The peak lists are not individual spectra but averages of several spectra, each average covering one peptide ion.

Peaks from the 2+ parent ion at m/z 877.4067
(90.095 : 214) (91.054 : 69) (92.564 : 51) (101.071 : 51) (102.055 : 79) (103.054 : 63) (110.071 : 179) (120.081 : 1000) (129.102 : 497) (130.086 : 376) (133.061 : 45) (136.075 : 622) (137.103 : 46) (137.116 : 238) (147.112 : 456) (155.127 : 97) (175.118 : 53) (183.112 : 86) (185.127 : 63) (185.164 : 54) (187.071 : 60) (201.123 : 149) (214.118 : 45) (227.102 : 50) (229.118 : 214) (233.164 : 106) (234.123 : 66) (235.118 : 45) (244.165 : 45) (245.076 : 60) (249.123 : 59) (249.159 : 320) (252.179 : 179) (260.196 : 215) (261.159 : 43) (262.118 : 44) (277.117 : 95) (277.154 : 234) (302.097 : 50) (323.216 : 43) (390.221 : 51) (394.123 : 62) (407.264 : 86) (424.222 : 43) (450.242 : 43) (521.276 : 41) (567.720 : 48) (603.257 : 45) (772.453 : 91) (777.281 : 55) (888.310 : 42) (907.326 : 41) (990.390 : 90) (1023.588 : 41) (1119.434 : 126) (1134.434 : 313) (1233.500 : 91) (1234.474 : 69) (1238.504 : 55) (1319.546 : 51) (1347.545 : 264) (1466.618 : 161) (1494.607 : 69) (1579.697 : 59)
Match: LDEGCTERDDVNFLK, good
Modifications: none
Monoisotopic mass: 1752.7989 Da
Intensity explained: 48%
From protein: Fumarate reductase flavoprotein subunit (frdA, P00363)
Residues: 536-550
Species: Escherichia coli
Matched peaks: 147.11: y1 +K, 260.20: y2 +L, 407.26: y3 +F, 229.12: b2 +LD, 1134.43: b10, 567.72: b10++, 1233.50: b11 +V, 1347.55: b12 +N, 1494.61: b13 +F, 129.10: y1-H2O, 130.09: y1-NH3, 201.12: a2, 1319.55: a12, 1466.62: a13, 302.10: int(DEG), 102.06: imm E, 120.08: imm F

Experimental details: Organism(s): Escherichia coli. Peptide fragmentation: HCD.